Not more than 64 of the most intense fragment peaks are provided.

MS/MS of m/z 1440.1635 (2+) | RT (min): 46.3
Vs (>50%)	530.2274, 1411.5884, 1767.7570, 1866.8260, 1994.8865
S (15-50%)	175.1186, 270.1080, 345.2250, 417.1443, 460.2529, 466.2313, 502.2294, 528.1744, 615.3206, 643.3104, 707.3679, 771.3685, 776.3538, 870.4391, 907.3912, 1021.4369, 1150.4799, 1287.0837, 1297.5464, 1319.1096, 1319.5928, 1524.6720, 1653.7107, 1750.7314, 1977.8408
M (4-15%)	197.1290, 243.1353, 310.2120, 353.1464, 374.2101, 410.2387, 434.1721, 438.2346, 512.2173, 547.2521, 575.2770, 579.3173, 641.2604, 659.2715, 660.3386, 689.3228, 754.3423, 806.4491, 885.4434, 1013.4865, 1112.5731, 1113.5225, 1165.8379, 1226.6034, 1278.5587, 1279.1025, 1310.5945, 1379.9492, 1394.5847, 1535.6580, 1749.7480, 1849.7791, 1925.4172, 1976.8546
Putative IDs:
  IEPGDM[Oxidation]LLQVNEINFENMSNDDAVR: confident
Mods: oxidation on M6; Calculated monoisotopic mass: 2878.3113 Da; Precursor error: +0.4 ppm; Share of listed intensity explained: 71%; Cleavages seen: 18 of 24; Protein: Segment polarity protein dishevelled homolog DVL-3 (DVL3, Q92997); Precursor neutral mass: 2878.312 Da; Order not fixed by the main ion series: I1-E2, P3-M6, A23-V24
Peak identities: y1 = 175.1186, b2 = 243.1353, int(PGD) = 270.1080, y3 = 345.2250, int(M[Oxidation]LL) = 374.2101, int(PGDM[Oxidation]) = 417.1443, y4 = 460.2529, int(PGDM[Oxidation]L) = 530.2274, y5 = 575.2770, b6-H2O = 641.2604, int(PGDM[Oxidation]LL) = 643.3104, b6 = 659.2715, y6 = 689.3228, b7-H2O = 754.3423, y7 = 776.3538, b8 = 885.4434, y8 = 907.3912, b9 = 1013.4865, y9 = 1021.4369, b10 = 1112.5731, y10 = 1150.4799, b11 = 1226.6034, y11 = 1297.5464, y23-NH3++ = 1310.5945, y23++ = 1319.1096, y12 = 1411.5884, y13 = 1524.6720, y14 = 1653.7107, y15-H2O = 1749.7480, y15-NH3 = 1750.7314, y15 = 1767.7570, y16 = 1866.8260, y17-H2O = 1976.8546, y17-NH3 = 1977.8408, y17 = 1994.8865

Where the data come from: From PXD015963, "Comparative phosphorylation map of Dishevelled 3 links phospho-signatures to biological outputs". Sample from Homo sapiens. Recorded for this sample: strain: HEK293T; material: cells, anti-FLAG immunoprecipitate (DVL3 gel band); genotype: FLAG-DVL3 overexpression; treatment: control (empty vector pcDNA3); extract: unenriched digest. Protease: trypsin. The instrument was LTQ Orbitrap Elite, and the fragmentation method was HCD.